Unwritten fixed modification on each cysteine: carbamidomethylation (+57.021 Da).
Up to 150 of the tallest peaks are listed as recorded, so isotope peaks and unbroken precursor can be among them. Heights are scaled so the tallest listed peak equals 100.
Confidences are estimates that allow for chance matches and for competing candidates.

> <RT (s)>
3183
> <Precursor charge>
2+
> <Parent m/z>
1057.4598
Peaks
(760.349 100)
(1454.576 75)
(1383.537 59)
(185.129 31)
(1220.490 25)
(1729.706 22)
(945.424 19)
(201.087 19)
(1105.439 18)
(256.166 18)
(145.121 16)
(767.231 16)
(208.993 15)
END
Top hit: LAAEFQAYDCANPENDASK (confidence 0.99)
Modifications: only the fixed ones; Molecular formula: C89H132N24O34S; Calculated monoisotopic mass: 2112.9058 Da; Bonds covered: 9 of 18; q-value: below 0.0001
Peak identities:
  185.129 b_2
  201.087 AE internal
  256.166 b_3
  760.349 y_7
  945.424 y_9
  1105.439 y_10
  1220.490 y_11
  1383.537 y_12
  1454.576 y_13
  1729.706 y_15

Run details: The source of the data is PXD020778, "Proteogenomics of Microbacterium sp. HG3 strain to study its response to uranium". Sample origin: Microbacterium sp. Digestion protease: trypsin. Spectrometer: Q Exactive HF.